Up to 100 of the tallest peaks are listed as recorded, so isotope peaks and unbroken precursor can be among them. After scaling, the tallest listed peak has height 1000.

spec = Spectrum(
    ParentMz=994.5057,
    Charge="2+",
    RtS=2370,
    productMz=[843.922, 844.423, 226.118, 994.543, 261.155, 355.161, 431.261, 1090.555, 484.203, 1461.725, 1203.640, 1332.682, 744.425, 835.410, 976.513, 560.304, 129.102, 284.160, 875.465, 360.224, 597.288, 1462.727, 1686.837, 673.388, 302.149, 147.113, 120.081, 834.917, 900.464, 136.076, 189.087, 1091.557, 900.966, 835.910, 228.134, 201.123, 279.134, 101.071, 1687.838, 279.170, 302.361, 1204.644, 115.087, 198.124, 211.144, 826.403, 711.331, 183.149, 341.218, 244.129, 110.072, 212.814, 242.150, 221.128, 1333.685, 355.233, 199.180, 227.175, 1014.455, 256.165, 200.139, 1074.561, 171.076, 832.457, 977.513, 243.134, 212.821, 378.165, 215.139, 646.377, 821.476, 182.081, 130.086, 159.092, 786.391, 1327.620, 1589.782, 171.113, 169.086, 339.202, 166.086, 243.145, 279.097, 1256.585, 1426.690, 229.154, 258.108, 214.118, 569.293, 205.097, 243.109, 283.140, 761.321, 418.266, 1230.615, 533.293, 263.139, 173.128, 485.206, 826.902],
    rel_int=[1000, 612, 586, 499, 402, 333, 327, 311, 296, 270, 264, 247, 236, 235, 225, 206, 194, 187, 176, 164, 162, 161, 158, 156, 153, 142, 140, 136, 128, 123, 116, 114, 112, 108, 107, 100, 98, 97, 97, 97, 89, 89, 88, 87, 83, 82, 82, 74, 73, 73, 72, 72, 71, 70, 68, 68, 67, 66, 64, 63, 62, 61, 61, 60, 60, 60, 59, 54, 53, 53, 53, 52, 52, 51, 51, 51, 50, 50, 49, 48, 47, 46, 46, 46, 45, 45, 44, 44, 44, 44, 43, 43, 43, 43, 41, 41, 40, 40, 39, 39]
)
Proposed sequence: TSLPQEELNTMALEAVNK
Assignment confidence: 99%
Chemical formula: C84H142N22O31S | Monoisotopic mass: 1986.9932 Da | Precursor error: +1.8 ppm | Matched intensity: 75% | Termini: one end was not made by the enzyme | Stretches of unproven order: T1-S2
What each peak is:
101.071 → Q immonium
129.102 → y1-H2O
130.086 → y1-NH3
147.113 → y1
171.076 → b2-H2O
171.113 → internal AV
173.128 → internal SL-CO
183.149 → internal LP-CO
189.087 → b2
198.124 → internal PQ-CO
200.139 → internal LN-CO
201.123 → internal SL
211.144 → internal LP
214.118 → internal VN
215.139 → internal EL-CO
226.118 → internal PQ
228.134 → internal LN
243.134 → internal EL
243.145 → y2-H2O
244.129 → y2-NH3
258.108 → internal QE
261.155 → y2
284.160 → b3-H2O
339.202 → internal LPQ
355.161 → internal PQE
360.224 → y3
431.261 → y4
484.203 → internal PQEE
485.206 → internal PQEE M+1
560.304 → y5
597.288 → internal PQEEL
673.388 → y6
711.331 → internal PQEELN
744.425 → y7
786.391 → y14-H2O(2+)
834.917 → y15-H2O(2+)
835.410 → y15-NH3(2+)
835.910 → y15-NH3(2+) M+1
843.922 → y15(2+)
844.423 → y15(2+) M+1
875.465 → y8
900.464 → y16(2+)
900.966 → y16(2+) M+1
976.513 → y9
977.513 → y9 M+1
1090.555 → y10
1091.557 → y10 M+1
1203.640 → y11
1204.644 → y11 M+1
1332.682 → y12
1333.685 → y12 M+1
1461.725 → y13
1462.727 → y13 M+1
1589.782 → y14
1686.837 → y15
1687.838 → y15 M+1

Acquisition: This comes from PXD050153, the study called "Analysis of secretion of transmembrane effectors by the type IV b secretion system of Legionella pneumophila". Derived from Legionella pneumophila. Proteins were digested with trypsin. Instrument and fragmentation method: Q Exactive, HCD.